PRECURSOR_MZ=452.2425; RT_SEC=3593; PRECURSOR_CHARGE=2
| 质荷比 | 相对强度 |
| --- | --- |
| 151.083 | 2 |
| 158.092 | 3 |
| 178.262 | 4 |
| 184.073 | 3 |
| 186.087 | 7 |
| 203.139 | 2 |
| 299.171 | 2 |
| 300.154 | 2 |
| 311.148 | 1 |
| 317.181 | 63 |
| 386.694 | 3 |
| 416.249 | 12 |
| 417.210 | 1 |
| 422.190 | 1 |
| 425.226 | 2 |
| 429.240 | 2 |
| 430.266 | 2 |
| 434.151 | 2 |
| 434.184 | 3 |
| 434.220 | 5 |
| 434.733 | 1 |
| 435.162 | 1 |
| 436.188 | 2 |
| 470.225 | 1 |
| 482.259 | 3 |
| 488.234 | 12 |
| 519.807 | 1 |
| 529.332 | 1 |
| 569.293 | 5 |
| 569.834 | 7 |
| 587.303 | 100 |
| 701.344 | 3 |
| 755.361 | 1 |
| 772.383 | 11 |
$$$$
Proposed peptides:
* ATSDLVNAI | 0.99
Mods: none
Formula: C38H66N10O15
Theoretical neutral mass: 902.4709 Da
Share of listed intensity explained: 83%
Bonds covered: 5 of 8
Protein match: Talin-1 (TLN1, Q9Y490)
Position in protein: 832-840
Observed mass: 902.470 Da
Ions assigned: NA-CO internal 158.09, NA internal 186.09, y2 203.14, y3-H2O 299.17, y3-NH3 300.15, y3 317.18, y4 416.25, b5-H2O 470.23, b5 488.23, y5 529.33, b6-H2O 569.29, b6 587.30, b7 701.34, b8-NH3 755.36, b8 772.38

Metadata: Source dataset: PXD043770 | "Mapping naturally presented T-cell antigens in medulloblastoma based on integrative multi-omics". The biological source of the sample is Homo sapiens. Conditions of this sample: material: brain tumor tissue; clinical group: medulloblastoma; extract: HLA class I immunoprecipitation (W6/32). Digestion: none; peptides measured without protease treatment. Acquired on Orbitrap Fusion Lumos with CID.